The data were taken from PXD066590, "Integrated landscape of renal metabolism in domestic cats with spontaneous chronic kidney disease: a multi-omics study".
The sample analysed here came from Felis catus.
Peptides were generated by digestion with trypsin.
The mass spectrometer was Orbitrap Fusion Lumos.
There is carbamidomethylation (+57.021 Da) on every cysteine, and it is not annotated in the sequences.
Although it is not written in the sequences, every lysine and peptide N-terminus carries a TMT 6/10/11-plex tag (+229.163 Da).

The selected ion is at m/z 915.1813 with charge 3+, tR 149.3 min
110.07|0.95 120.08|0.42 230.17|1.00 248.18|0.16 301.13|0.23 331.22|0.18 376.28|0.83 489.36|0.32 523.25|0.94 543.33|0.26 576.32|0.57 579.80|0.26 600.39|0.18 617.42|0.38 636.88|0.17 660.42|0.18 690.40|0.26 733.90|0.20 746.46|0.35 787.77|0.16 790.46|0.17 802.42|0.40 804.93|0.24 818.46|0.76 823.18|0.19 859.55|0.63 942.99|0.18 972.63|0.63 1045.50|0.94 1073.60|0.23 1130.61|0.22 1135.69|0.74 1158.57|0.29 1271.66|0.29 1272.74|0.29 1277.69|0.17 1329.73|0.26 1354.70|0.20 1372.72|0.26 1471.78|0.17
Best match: TTGSPENEILTVHYLLEQIK (secure, 99%)
Modified residues: only the fixed ones; Precursor error: +0.4 ppm; Explained intensity: 68%; Bond coverage: 15 of 19; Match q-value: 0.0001; Source protein: Endoplasmic reticulum metallopeptidase 1 (ERMP1, A0ABI7WP20); Residues: 126-145; Taxon: Felis catus; Measured neutral mass: 2742.522 Da; Order taken from the database: T2-S4, P5-E6, N7-E8
Identified fragments: 376.28 y(1), 489.36 y(2), 617.42 y(3), 746.46 y(4), 859.55 y(5), 972.63 y(6), 1135.69 y(7), 1272.74 y(8), 636.88 y(8)^2+, 331.22 b(1), 576.32 b(4), 802.42 b(6), 1045.50 b(8), 1158.57 b(9), 1271.66 b(10), 1372.72 b(11), 1471.78 b(12), 804.93 b(13)^2+, 942.99 b(15)^2+, 600.39 y(3)-NH3, 1354.70 b(11)-H2O, 301.13 internal HY, 110.07 imm. H, 230.17 intact tag